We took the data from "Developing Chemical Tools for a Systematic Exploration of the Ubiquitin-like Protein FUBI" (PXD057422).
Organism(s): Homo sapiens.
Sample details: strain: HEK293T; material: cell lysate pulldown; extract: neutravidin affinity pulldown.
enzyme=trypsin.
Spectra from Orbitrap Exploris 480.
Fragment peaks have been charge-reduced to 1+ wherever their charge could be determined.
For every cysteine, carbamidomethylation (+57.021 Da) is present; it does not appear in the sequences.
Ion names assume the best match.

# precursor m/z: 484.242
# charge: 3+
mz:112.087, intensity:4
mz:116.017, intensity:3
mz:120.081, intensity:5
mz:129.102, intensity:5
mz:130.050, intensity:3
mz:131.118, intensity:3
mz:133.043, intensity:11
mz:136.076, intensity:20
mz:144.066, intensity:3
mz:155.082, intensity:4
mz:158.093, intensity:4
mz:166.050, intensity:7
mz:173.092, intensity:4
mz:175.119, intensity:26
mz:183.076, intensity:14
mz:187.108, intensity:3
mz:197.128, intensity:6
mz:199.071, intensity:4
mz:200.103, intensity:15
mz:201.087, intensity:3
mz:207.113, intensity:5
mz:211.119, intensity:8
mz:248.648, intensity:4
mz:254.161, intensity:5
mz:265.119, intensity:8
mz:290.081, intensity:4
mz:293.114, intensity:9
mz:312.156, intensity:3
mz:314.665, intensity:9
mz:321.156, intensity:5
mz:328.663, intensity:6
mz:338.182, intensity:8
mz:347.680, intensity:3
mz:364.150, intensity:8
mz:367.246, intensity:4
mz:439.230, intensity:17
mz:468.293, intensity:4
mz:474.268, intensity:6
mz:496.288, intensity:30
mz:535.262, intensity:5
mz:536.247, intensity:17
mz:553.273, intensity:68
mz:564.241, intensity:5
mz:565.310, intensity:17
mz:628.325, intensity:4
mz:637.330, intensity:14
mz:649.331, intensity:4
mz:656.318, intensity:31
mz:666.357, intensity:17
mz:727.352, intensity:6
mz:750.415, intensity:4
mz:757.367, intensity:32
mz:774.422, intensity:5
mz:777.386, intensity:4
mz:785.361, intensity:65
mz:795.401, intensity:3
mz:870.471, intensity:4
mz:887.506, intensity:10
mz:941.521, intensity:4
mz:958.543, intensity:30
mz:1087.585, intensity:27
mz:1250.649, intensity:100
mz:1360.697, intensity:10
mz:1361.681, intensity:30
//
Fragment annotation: 175.119 y1 | 338.182 y2 | 439.230 y3 | 553.273 y4 | 666.357 y5 | 795.401 y6 | 254.161 b2 | 367.246 b3 | 496.288 b4 | 248.648 b4++ | 656.318 b5 | 328.663 b5++ | 785.361 b6 | 158.093 y1-NH3 | 321.156 y2-NH3 | 535.262 y4-H2O | 536.247 y4-NH3 | 649.331 y5-NH3 | 777.386 y6-H2O | 468.293 a4 | 628.325 a5 | 757.367 a6 | 265.119 int. TY | 290.081 int. EC | 112.087 immonium R-NH3 | 133.043 immonium C(cam) | 136.076 immonium Y
Best match: [+26.0157]-ARLECEINTYR (85%)
Mods: an acetaldehyde adduct on the N-terminus
Explained intensity: 50%
Bonds covered: 9 of 10
Order not shown by the fragments: A1-R2